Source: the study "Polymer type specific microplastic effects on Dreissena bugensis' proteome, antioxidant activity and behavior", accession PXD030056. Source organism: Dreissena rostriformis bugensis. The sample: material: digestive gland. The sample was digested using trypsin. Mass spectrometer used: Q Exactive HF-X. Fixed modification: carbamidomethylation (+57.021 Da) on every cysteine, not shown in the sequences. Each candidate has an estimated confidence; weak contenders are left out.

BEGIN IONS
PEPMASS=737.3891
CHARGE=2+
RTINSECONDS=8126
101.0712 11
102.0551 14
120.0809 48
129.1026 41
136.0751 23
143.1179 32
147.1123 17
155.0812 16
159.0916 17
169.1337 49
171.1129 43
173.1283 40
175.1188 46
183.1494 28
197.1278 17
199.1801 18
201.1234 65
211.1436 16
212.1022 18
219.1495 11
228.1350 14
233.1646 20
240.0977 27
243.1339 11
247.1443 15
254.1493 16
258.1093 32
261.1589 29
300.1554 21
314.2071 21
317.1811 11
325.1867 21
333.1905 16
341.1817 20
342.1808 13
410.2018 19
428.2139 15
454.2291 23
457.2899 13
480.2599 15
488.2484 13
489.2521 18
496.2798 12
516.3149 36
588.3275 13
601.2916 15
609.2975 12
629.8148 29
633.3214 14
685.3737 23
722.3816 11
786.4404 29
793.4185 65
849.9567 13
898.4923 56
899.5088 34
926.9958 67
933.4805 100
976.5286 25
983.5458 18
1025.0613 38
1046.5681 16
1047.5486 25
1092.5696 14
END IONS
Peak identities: no assignments
Suggested sequence: unknown